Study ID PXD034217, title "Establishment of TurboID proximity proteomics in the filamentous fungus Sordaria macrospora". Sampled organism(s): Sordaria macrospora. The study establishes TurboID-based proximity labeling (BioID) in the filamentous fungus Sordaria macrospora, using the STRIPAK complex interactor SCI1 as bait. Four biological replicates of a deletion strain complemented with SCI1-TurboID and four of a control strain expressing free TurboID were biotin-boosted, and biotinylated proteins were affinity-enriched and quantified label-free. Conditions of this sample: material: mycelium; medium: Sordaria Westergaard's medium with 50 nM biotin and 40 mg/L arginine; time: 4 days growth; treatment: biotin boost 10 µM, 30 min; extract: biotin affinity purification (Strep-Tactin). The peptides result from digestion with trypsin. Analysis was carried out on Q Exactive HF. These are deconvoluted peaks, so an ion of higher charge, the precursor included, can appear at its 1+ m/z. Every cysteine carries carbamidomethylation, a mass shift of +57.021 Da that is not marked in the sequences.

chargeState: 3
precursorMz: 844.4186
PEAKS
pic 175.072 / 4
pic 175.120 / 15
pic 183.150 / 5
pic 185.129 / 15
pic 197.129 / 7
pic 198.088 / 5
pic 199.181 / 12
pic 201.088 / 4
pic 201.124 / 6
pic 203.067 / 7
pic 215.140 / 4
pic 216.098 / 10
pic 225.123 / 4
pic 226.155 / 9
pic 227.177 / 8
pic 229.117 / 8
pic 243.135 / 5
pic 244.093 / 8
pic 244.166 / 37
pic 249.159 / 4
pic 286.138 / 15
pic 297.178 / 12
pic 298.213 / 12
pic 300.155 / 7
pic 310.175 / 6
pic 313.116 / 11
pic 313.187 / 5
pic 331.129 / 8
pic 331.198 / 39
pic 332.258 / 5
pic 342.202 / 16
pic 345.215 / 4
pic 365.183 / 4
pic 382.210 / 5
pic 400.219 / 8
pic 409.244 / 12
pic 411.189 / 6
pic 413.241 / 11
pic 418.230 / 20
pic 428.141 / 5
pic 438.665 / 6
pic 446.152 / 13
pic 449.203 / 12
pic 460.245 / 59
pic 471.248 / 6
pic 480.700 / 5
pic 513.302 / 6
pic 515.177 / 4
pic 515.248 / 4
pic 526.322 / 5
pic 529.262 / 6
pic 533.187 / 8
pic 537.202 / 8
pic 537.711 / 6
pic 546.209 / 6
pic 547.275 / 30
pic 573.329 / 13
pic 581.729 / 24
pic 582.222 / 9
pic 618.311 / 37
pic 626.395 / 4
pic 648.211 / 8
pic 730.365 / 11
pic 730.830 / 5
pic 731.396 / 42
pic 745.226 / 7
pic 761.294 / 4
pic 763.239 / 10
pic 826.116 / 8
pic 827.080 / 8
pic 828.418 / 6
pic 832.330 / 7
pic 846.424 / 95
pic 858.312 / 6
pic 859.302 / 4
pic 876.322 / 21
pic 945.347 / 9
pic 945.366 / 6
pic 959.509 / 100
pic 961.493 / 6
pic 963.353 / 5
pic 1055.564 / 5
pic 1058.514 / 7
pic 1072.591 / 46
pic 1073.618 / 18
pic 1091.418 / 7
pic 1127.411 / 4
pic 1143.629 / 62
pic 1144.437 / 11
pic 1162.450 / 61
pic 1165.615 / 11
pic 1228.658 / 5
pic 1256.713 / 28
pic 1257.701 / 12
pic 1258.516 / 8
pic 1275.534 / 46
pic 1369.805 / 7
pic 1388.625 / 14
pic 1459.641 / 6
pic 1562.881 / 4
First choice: DSQDSDDLSQALIALIDLAESSPK
Estimated confidence: secure, 99%
Monoisotopic mass: 2530.2286 Da
Error: +2.1 ppm
Source protein: Importin N-terminal domain-containing protein (SMACR_03526, A0A8S9A677)
Species: Sordaria macrospora
Measured neutral mass: 2530.234 Da
Residues whose order the peaks leave open: D1-S2, P23-K24
What each peak is: 175.072 (a2), 185.129 (AL internal), 198.088 (SQ-18 internal), 199.181 (LI-28 internal), 201.088 (AE internal), 201.124 (LS internal), 203.067 (b2), 216.098 (SQ internal), 226.155 (y2-18), 227.177 (LI internal), 229.117 (DL internal), 244.093 (QD internal), 244.166 (y2), 298.213 (ALI internal), 300.155 (DLA internal), 313.116 (b3-18), 313.187 (y3-18), 331.129 (b3), 331.198 (y3), 342.202 (LID internal), 400.219 (y4-18), 413.241 (ALID internal), 418.230 (y4), 428.141 (b4-18), 446.152 (b4), 471.248 (y9-18^2), 515.177 (b5-18), 529.262 (y5-18), 533.187 (b5), 547.275 (y5), 618.311 (y6), 648.211 (b6), 731.396 (y7), 745.226 (b7-18), 763.239 (b7), 828.418 (y8-18), 846.424 (y8), 858.312 (b8-18), 859.302 (b8-17), 876.322 (b8), 945.347 (b9-18), 959.509 (y9), 963.353 (b9), 1055.564 (y10-17), 1072.591 (y10), 1091.418 (b10), 1143.629 (y11), 1144.437 (b11-18), 1162.450 (b11), 1256.713 (y12), 1258.516 (b12-17), 1275.534 (b12), 1369.805 (y13), 1388.625 (b13), 1459.641 (b14)